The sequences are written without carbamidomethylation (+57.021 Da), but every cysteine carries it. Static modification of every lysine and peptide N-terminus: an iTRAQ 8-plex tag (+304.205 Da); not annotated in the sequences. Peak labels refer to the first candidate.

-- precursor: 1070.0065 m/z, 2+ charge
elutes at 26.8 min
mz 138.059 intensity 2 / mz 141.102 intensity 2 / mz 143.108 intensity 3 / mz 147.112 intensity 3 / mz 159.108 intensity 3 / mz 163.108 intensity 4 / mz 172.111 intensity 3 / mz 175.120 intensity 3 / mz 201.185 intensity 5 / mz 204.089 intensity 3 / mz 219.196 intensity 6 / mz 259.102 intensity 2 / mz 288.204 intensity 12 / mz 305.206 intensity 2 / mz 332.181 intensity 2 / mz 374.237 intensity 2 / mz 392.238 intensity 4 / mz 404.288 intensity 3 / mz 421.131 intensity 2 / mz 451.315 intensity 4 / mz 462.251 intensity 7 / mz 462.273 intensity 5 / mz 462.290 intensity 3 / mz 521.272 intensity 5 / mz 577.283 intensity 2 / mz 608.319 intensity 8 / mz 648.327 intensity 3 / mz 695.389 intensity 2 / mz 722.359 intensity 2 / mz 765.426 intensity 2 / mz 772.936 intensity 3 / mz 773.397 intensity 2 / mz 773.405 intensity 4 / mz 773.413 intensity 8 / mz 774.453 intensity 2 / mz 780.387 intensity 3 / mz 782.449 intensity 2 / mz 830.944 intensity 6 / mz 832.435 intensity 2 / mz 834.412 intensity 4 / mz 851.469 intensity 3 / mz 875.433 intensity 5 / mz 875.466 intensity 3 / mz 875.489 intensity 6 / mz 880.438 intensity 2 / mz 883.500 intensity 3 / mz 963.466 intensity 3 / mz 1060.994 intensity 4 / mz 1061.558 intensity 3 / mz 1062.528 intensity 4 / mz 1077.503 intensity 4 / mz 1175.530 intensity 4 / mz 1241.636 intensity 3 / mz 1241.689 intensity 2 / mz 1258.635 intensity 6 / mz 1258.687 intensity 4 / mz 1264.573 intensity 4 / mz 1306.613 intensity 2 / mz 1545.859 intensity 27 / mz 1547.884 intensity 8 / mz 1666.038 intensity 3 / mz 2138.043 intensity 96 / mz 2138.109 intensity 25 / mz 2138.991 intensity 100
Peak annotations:
y(1)	175.12
y(4)	462.27
y(5)	577.28
y(6)	648.33
y(8)	875.47
y(10)	1077.50
b(1)	392.24
b(3)	608.32
b(5)	834.41
b(6)	963.47
b(7)	1062.53
b(9)	1264.57
First choice: SESPEEVSDNLADSLSR
ID confidence: very likely, 90%
Chemical formula: C80[13C]7H143N24[15N]O37
Share of listed intensity explained: 10%
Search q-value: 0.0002
From protein: Uncharacterized protein (Ahy_A01g001768, A0A445EPD7)
Protein positions: 507-523
Organism: Arachis hypogaea

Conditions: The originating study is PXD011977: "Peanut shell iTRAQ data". Organism(s): Arachis hypogaea. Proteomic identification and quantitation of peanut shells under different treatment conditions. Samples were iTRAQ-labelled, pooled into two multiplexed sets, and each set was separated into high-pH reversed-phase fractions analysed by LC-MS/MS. Sample details: run type: fraction series; material: shell; extract: high-pH reversed-phase peptide fraction; itraq channels: mixed treatment conditions. Proteins were proteolysed with trypsin. Acquired on TripleTOF 5600.